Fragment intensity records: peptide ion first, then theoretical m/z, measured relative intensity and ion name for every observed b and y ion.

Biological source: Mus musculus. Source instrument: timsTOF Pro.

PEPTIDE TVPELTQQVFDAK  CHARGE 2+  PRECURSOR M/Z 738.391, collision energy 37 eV
[
333.18/58 = y3;
480.25/82 = y4;
540.30/36 = b5;
579.31/94 = y5;
641.35/83 = b6;
707.37/81 = y6;
835.43/100 = y7;
936.48/91 = y8;
1049.56/55 = y9
]

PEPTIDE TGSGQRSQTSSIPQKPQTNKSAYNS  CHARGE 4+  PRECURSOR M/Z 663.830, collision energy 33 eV
[
383.16/70 = y3;
401.69/80 = b8(2+);
442.71/77 = y8(2+);
495.73/65 = b10(2+);
539.25/49 = b11(2+);
555.26/100 = y10(2+);
587.29/68 = b6;
669.32/60 = y6;
731.87/82 = y13(2+);
783.36/53 = y7;
802.38/45 = b8;
831.93/75 = y15(2+);
875.44/51 = y16(2+);
884.41/55 = y8;
903.43/53 = b9;
925.97/67 = y17(2+);
990.46/32 = b10;
1033.51/25 = y19(2+);
1077.49/62 = b11
]

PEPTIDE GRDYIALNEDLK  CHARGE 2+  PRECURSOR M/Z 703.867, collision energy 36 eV
[
329.16/46 = b3;
375.22/69 = y3;
504.27/46 = y4;
605.30/100 = b5;
618.31/67 = y5;
676.34/77 = b6;
731.39/28 = y6;
789.43/70 = b7;
802.43/93 = y7;
903.47/71 = b8;
915.51/49 = y8;
1032.51/49 = b9;
1078.58/40 = y9
]

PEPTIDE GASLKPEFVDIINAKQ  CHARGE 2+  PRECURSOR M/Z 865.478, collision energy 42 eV
[
346.21/23 = y3;
457.28/92 = b5;
460.25/49 = y4;
573.34/100 = y5;
683.37/72 = b7;
801.45/52 = y7;
830.44/47 = b8;
1044.54/100 = b10
]

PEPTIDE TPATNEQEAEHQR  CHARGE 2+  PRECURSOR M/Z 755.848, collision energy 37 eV
[
303.18/77 = y2;
371.19/26 = b4;
440.24/72 = y3;
569.28/100 = y4;
614.28/60 = b6;
640.32/77 = y5;
742.34/68 = b7;
769.36/43 = y6;
897.42/49 = y7;
1026.46/59 = y8
]

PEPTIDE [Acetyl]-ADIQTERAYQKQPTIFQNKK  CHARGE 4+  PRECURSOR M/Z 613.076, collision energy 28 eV
[
332.69/50 = y5(2+);
342.17/54 = b3;
389.25/48 = y3;
428.71/33 = b7(2+);
439.76/10 = y7(2+);
470.22/17 = b4;
488.28/67 = y8(2+);
517.31/23 = y4;
552.31/57 = y9(2+);
571.27/28 = b5;
616.36/29 = y10(2+);
664.38/71 = y5;
680.39/24 = y11(2+);
700.31/27 = b6;
737.87/32 = b12(2+);
761.92/26 = y12(2+);
777.46/16 = y6;
797.44/24 = y13(2+);
836.92/23 = b14(2+);
856.42/24 = b7;
878.51/42 = y7;
893.46/19 = b15(2+);
927.45/24 = b8;
975.56/100 = y8;
990.54/25 = y16(2+);
1054.57/18 = y17(2+);
1090.52/19 = b9;
1103.62/15 = y9
]

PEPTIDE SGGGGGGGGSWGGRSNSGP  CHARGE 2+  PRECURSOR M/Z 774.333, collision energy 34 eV
[
316.13/33 = b5;
373.15/52 = b6;
374.17/30 = y4;
430.17/31 = b7;
461.20/21 = y5;
487.19/28 = b8;
544.21/35 = b9;
617.30/67 = y6;
631.24/31 = b10;
674.32/37 = y7;
731.34/67 = y8;
817.32/27 = b11;
874.34/35 = b12;
917.42/100 = y9;
1004.45/38 = y10;
1061.48/16 = y11;
1087.47/24 = b14
]

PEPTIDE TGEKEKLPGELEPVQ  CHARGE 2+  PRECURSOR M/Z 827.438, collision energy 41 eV
[
343.20/100 = y3;
416.21/34 = b4;
472.24/49 = y4;
545.26/23 = b5;
673.35/63 = b6;
771.39/32 = y7;
786.44/67 = b7;
868.44/83 = y8;
883.49/26 = b8;
940.51/29 = b9;
981.53/6 = y9;
1069.55/17 = b10
]

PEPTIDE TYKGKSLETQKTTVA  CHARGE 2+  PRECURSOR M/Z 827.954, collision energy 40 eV
[
391.22/39 = y4;
393.21/100 = b3;
450.23/55 = b4;
519.31/22 = y5;
578.33/83 = b5;
647.37/49 = y6;
665.36/71 = b6;
748.42/87 = y7;
778.45/57 = b7;
877.46/21 = y8;
907.49/86 = b8;
990.55/42 = y9;
1008.54/26 = b9;
1077.58/48 = y10
]

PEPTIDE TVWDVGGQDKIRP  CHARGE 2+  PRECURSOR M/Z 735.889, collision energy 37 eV
[
385.26/39 = y3;
387.20/61 = b3;
502.23/42 = b4;
513.35/69 = y4;
601.30/40 = b5;
628.38/15 = y5;
658.32/5 = b6;
715.34/23 = b7;
756.44/70 = y6;
813.46/35 = y7;
843.40/18 = b8;
870.48/100 = y8;
958.43/28 = b9;
969.55/46 = y9;
1084.57/35 = y10
]

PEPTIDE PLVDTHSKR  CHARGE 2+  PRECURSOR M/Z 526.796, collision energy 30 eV
[
390.25/48 = y3;
425.24/34 = b4;
526.29/44 = b5;
527.30/100 = y4;
628.35/58 = y5;
663.35/9 = b6;
743.38/45 = y6;
842.45/89 = y7;
955.53/47 = y8
]

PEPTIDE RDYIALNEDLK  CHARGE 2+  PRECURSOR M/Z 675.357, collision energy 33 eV
[
435.20/41 = b3;
504.27/48 = y4;
548.28/39 = b4;
618.31/41 = y5;
619.32/100 = b5;
731.39/69 = y6;
732.40/81 = b6;
802.43/18 = y7;
846.45/30 = b7;
975.49/19 = b8;
1090.52/36 = b9
]

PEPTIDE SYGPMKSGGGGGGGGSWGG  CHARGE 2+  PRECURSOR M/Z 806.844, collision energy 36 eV
[
308.12/30 = b3;
319.14/64 = y3;
406.17/87 = y4;
463.19/35 = y5;
520.22/44 = y6;
536.22/76 = b5;
577.24/100 = y7;
634.26/31 = y8;
664.31/39 = b6;
691.28/56 = y9;
748.30/34 = y10;
751.34/46 = b7;
805.32/31 = y11;
808.37/82 = b8;
862.34/22 = y12;
865.39/42 = b9;
922.41/41 = b10;
949.38/41 = y13;
979.43/12 = b11;
1036.45/35 = b12;
1077.47/14 = y14;
1093.47/29 = b13
]

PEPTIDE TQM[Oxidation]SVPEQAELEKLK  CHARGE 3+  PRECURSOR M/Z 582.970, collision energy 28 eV
[
377.15/38 = b3;
380.23/61 = y6(2+);
388.29/40 = y3;
415.75/39 = y7(2+);
464.18/7 = b4;
517.33/20 = y4;
544.30/42 = y9(2+);
563.25/55 = b5;
592.83/65 = y10(2+);
630.42/59 = y5;
642.36/39 = y11(2+);
660.30/57 = b6;
685.88/78 = y12(2+);
759.40/96 = y13(2+);
759.46/36 = y6;
789.34/26 = b7;
800.90/40 = b14(2+);
823.43/40 = y14(2+);
830.50/43 = y7;
917.40/7 = b8;
958.56/100 = y8;
1087.60/38 = y9
]